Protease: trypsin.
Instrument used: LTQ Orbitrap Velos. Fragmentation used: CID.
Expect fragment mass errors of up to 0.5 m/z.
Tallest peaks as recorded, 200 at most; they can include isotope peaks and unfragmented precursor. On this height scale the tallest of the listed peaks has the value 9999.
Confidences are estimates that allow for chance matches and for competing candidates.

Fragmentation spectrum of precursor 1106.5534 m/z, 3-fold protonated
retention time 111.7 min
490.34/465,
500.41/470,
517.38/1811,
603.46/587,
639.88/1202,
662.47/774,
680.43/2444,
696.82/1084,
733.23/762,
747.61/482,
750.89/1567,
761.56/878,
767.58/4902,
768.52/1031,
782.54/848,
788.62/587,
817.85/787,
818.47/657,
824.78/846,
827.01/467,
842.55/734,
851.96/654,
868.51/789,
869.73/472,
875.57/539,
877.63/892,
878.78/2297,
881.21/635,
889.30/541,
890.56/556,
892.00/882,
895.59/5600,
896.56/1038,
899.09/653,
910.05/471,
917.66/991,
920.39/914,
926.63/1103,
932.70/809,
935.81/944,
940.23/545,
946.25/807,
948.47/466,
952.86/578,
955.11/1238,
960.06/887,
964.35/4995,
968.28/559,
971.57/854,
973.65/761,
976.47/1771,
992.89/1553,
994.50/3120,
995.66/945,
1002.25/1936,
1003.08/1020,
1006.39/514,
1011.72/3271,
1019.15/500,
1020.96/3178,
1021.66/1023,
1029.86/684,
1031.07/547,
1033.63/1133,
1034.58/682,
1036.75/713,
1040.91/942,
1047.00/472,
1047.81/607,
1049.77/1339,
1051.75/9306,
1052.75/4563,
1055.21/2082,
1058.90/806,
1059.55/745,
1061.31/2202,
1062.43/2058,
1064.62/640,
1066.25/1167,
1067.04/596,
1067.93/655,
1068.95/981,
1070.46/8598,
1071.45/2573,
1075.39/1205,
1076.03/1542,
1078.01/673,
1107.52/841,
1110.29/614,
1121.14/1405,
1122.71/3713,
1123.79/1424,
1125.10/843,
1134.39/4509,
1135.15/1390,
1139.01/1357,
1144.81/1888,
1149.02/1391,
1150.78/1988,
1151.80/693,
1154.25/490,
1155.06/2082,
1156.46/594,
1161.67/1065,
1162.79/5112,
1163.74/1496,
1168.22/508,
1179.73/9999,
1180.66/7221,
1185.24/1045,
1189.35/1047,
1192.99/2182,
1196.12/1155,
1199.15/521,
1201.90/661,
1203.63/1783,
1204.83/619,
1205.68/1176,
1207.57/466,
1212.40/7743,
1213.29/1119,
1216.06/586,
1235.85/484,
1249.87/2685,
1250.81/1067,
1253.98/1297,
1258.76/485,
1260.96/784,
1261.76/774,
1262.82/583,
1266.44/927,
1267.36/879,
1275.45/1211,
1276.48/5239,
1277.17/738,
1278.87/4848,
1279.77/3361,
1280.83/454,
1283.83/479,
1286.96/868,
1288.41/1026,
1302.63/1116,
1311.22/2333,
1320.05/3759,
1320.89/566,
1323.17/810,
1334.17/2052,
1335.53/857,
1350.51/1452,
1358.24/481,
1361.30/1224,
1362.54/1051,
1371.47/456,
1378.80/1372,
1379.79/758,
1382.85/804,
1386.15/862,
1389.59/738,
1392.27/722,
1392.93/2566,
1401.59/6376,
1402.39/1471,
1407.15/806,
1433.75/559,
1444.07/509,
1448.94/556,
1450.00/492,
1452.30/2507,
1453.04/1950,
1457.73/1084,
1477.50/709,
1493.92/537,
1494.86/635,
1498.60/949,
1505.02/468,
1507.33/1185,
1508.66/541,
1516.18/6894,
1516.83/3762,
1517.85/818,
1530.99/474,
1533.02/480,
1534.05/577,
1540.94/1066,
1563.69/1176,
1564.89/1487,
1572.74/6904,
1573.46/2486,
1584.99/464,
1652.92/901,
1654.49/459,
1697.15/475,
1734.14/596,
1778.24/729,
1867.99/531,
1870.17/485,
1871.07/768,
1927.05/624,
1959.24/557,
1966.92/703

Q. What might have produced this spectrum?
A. TGAAAAVATDHLAVEDASSMGIVGAGVQSYTQLR
P(correct): 99%

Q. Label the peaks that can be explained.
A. 500.41: y4-NH3+, 517.38: y4+, 662.47: y5-H2O+, 680.43: y5+, 767.58: y6+, 768.52: y6+ iso1, 877.63: y17++ or y7-H2O+, 895.59: y7+, 896.56: y7+ iso1, 935.81: b20++, 955.11: b21-H2O++, 964.35: b21++, 994.50: y8+, 995.66: y8+ iso1, 1011.72: b22-H2O++, 1020.96: b22++, 1051.75: y9+, 1052.75: y9+ iso1, 1061.31: b23-H2O++, 1070.46: b23++, 1122.71: y10+, 1123.79: y10+ iso1, 1134.39: b25++, 1150.78: b13+, 1151.80: b13+ iso1, 1162.79: b26++, 1179.73: y11+, 1180.66: y11+ iso1, 1212.40: b27++, 1249.87: b14+, 1250.81: b14+ iso1, 1276.48: b28++, 1278.87: y12+, 1279.77: y12+ iso1, 1320.05: b29++, 1378.80: b15+, 1401.59: b30++, 1448.94: y14+, 1450.00: y14+ iso1, 1493.92: b16+, 1516.18: b32++, 1564.89: b17+, 1572.74: b33++, 1927.05: b21+

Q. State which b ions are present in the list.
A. b13, b14, b15, b16, b17, b20, b21, b22, b23, b25, b26, b27, b28, b29, b30, b32 and b33.

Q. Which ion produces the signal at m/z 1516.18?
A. m/z 1516.18 is identified as b32++, representing the first 32 residues (TGAAAAVATDHLAVEDASSMGIVGAGVQSYTQ), charge 2+.

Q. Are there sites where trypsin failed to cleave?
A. None.

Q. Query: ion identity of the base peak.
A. m/z 1179.73 is labelled y11+, which refers to the last 11 residues (GAGVQSYTQLR), charge 1+.